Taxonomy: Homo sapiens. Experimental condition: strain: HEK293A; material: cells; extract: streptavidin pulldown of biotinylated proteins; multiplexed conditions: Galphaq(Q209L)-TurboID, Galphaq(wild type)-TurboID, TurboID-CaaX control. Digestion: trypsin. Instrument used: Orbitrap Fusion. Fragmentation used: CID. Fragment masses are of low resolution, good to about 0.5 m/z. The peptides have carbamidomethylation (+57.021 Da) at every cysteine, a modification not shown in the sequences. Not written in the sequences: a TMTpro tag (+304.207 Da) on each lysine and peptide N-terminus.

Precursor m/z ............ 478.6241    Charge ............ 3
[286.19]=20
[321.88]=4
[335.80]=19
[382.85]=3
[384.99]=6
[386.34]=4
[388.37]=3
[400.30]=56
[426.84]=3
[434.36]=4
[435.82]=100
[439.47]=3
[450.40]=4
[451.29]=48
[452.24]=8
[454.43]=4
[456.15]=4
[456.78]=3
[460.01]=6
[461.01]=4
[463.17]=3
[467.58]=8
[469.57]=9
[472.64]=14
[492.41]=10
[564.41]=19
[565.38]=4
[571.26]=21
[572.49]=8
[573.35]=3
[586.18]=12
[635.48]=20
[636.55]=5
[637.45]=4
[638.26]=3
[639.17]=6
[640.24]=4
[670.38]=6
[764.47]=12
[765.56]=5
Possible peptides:
1) EHVEAIK (99%)
PTMs: only the fixed ones
Chemical formula: C52[13C]14H110N12[15N]4O18
Precursor error: -2.1 ppm
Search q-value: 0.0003
From protein: Outer kinetochore KNL1 complex subunit ZWINT (ZWINT, O95229)
Protein positions: 105-111
Organism: Homo sapiens
Fragment assignments:
m/z 435.82: b5^2
m/z 400.30: b4^2
m/z 451.29: y1
m/z 571.26: b2
m/z 635.48: y3
m/z 286.19: b2^2
m/z 564.41: y2
m/z 335.80: b3^2
m/z 472.64: precursor-18^3
m/z 764.47: y4
m/z 492.41: b6^2
m/z 452.24: y1 13C
m/z 670.38: b3
m/z 636.55: y3 13C
m/z 765.56: y4 13C
m/z 565.38: y2 13C
m/z 382.85: y4^2